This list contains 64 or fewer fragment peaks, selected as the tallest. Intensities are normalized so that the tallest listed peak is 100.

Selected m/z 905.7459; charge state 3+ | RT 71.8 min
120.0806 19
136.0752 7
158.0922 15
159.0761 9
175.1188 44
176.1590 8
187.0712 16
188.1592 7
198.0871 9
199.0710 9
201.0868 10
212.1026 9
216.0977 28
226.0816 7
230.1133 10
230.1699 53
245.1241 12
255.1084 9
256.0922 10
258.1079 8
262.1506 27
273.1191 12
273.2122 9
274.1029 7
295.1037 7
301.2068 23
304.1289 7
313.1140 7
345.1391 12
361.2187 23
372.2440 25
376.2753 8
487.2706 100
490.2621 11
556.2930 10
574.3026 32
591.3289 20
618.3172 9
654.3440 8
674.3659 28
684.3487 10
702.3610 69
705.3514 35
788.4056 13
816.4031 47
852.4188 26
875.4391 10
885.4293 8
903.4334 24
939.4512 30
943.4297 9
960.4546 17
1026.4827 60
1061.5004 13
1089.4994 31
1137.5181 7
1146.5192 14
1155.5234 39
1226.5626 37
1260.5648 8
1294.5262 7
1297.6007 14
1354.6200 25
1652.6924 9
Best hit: (+229.16)-AADSQNSGEGNTGAAESSFSQEVSR, 99%
PTMs: a TMT 6/10/11-plex tag on the N-terminus | Chemical formula: C105[13C]4H172N33[15N]O47 | Calculated mass: 2714.2219 Da | Error: -2.2 ppm | Explained intensity: 91% | Bond coverage: 24 of 24 | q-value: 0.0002 | Source protein: Nucleoprotein TPR (TPR, P12270) | Species: Homo sapiens
Ion assignments: 120.0806 [imm(F)], 158.0922 [y1-NH3], 159.0761 [int(TG)], 175.1188 [y1], 187.0712 [int(AD)], 198.0871 [int(SQ-H2O)], 201.0868 [int(AE)], 212.1026 [int(TGA-H2O)], 216.0977 [int(SQ)], 230.1133 [int(TGA)], 230.1699 [intact tag], 245.1241 [y2-NH3], 255.1084 [int(GNT-H2O)], 256.0922 [int(ADS-H2O)], 258.1079 [int(QE)], 262.1506 [y2], 273.1191 [int(GNT)], 273.2122 [a1], 274.1029 [int(ADS)], 301.2068 [b1], 345.1391 [int(SQE)], 361.2187 [y3], 372.2440 [b2], 487.2706 [b3], 490.2621 [y4], 556.2930 [b4-H2O], 574.3026 [b4], 618.3172 [y5], 674.3659 [a5], 684.3487 [b5-H2O], 702.3610 [b5], 705.3514 [y6], 788.4056 [a6], 816.4031 [b6], 852.4188 [y7], 875.4391 [a7], 885.4293 [b7-H2O], 903.4334 [b7], 939.4512 [y8], 943.4297 [b8-NH3], 960.4546 [b8], 1026.4827 [y9], 1061.5004 [a9], 1089.4994 [b9], 1137.5181 [y10-H2O], 1146.5192 [b10], 1155.5234 [y10], 1226.5626 [y11], 1260.5648 [b11], 1297.6007 [y12], 1354.6200 [y13]

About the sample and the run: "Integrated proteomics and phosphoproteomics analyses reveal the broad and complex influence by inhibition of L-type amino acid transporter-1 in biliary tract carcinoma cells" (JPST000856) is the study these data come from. Taxonomy: Homo sapiens. Sample details: strain: KKU-100; material: biliary tract cancer cells; extract: whole proteome. Digestion: trypsin. Source instrument: Q Exactive.